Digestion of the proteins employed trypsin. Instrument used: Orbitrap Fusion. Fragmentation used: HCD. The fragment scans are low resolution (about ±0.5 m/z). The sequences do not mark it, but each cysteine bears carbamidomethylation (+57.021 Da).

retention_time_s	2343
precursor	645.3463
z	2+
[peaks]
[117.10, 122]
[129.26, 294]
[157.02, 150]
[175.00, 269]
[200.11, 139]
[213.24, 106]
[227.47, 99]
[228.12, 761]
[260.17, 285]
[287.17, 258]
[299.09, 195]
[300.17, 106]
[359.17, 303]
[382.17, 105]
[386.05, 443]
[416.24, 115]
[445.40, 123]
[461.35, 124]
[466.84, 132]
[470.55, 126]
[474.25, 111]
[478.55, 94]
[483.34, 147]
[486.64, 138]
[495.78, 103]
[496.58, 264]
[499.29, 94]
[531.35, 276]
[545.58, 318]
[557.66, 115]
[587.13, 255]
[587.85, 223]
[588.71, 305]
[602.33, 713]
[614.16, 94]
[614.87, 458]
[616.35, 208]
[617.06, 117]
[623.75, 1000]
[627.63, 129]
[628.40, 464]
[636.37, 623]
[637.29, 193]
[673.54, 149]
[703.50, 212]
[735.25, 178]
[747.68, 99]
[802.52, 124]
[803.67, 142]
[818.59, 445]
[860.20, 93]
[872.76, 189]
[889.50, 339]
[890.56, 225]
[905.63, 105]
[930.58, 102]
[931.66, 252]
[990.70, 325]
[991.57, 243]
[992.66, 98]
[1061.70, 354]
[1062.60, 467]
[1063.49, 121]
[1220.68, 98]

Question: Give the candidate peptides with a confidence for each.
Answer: VQMIDLETGKR (0.98)

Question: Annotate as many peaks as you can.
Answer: 157.02 -> y1-18; 175.00 -> y1; 200.11 -> a2; 228.12 -> b2; 359.17 -> b3; 461.35 -> y4; 587.13 -> b5; 636.37 -> prec-18(2+); 703.50 -> y6; 818.59 -> y7; 930.58 -> b8; 931.66 -> y8; 1062.60 -> y9; 1063.49 -> y9 isotope

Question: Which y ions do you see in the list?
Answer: y1, y4, y6, y7, y8 and y9.

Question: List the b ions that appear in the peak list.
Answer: b2, b3, b5 and b8.

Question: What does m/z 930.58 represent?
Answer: That peak, m/z 930.58, is b8: the first 8 residues (VQMIDLET), charge 1+.

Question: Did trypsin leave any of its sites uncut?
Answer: 1 altogether: after K10.